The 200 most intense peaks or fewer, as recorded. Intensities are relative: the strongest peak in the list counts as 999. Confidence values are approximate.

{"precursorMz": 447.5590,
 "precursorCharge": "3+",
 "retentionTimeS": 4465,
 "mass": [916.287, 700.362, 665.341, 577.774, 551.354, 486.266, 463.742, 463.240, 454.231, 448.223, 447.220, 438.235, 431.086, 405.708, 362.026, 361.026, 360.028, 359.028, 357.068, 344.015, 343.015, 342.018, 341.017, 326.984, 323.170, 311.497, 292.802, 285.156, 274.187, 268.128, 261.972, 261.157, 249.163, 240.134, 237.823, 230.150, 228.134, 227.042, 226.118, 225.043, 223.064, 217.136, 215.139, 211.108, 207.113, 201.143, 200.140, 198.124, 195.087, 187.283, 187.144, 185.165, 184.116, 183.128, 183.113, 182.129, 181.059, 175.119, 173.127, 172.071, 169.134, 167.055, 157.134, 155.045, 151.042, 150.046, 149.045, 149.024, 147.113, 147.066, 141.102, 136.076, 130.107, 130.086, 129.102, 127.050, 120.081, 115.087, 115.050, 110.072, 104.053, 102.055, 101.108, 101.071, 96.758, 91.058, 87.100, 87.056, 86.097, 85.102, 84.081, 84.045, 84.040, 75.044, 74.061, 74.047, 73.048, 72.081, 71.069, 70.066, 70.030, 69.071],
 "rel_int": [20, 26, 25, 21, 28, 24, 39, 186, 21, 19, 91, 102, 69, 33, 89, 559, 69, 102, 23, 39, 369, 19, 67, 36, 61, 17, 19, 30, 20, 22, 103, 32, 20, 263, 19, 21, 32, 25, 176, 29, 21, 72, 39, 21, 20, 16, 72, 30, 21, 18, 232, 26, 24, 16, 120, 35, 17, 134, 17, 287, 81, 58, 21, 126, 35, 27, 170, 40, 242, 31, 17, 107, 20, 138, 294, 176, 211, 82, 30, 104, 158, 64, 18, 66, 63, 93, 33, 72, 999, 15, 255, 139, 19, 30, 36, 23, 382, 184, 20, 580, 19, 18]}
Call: GNIMPQVDHTTK (confidence 0.95)
Modifications: none; Formula: C56H93N17O19S; Precursor mass error: -0.2 ppm; Cleavages seen: 6 of 11; Neutral mass: 1339.655 Da
Annotation: imm(P) = 70.066; imm(P) 13C = 71.069; imm(V) = 72.081; y1^2 = 74.061; imm(Q-17) = 84.045; imm(K-17) = 84.081; imm(L/I) = 86.097; imm(N) = 87.056; imm(L/I) 13C = 87.100; imm(Q) = 101.071; imm(K) = 101.108; imm(M) = 104.053; imm(H) = 110.072; y1-18 = 129.102; y1-17 = 130.086; y1-18 13C = 130.107; y1 = 147.113; b2-17 = 155.045; b2 = 172.071; y2-18 = 230.150; b3-17 = 268.128; b3 = 285.156; y7-18^2 = 405.708; y8-18^2 = 454.231; y8^2 = 463.240; y8^2 13C = 463.742; y4 = 486.266; y6 = 700.362

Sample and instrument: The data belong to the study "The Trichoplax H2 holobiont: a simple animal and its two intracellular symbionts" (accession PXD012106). The sample was obtained from Trichoplax sp. H2. Sample conditions: material: whole animals. Enzyme used for proteolysis: trypsin. Instrument: Q Exactive (fragmentation by HCD).